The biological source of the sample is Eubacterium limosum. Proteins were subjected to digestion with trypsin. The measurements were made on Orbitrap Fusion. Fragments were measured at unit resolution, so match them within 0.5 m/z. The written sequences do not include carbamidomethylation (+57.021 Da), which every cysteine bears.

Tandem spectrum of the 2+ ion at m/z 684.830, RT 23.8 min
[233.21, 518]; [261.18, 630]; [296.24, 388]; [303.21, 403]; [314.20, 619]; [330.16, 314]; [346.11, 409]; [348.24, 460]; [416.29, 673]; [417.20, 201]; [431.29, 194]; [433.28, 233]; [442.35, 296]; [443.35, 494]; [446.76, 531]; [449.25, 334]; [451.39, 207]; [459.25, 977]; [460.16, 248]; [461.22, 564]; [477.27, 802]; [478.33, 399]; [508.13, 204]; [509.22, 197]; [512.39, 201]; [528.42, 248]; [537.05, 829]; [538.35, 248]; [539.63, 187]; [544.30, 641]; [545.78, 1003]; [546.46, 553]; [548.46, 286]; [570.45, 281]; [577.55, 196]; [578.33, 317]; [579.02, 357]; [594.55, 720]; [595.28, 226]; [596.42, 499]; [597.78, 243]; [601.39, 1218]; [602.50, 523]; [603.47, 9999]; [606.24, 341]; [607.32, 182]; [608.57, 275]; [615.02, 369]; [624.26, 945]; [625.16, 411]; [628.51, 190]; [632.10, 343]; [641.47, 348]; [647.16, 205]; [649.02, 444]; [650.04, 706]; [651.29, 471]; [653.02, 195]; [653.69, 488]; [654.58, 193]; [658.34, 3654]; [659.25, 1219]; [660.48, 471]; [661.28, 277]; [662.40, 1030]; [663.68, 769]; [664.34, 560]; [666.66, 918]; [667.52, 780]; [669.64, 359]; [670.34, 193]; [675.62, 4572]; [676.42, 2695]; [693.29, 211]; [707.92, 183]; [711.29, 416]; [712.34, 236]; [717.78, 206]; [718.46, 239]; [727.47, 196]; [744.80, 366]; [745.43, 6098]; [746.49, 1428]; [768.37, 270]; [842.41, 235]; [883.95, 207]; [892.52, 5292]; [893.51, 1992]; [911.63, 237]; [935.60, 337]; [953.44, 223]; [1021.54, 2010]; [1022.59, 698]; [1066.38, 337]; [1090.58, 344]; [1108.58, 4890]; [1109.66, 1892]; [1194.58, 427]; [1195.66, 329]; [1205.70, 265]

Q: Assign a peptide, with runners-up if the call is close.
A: YPSEFSGGQLQR - 99%

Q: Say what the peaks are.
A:
233.21,a2
261.18,b2
303.21,y2
330.16,b3-18
348.24,b3
416.29,y3
417.20,y3 isotope
449.25,a4
459.25,b4-18
460.16,b4-18 isotope
477.27,b4
544.30,y4
545.78,y10-18^2+
601.39,y5
602.50,y5 isotope
603.47,y11^2+
606.24,b5-18
624.26,b5
625.16,b5 isotope
658.34,y6
659.25,y6 isotope
675.62,p-18^2+
693.29,b6-18
711.29,b6
712.34,b6 isotope
727.47,y7-18
745.43,y7
746.49,y7 isotope
768.37,b7
892.52,y8
893.51,y8 isotope
953.44,b9
1021.54,y9
1022.59,y9 isotope
1090.58,y10-18
1108.58,y10
1109.66,y10 isotope
1194.58,b11
1195.66,b11 isotope
1205.70,y11

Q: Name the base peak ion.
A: That peak, m/z 603.47, is y11^2+: the last 11 residues (PSEFSGGQLQR), charge 2+.

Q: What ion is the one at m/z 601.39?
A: The peak at m/z 601.39 is y5: the last 5 residues (GQLQR), charge 1+.

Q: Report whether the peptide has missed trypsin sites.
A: There are none.

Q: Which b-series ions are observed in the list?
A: b2, b3, b4, b5, b6, b7, b9 and b11.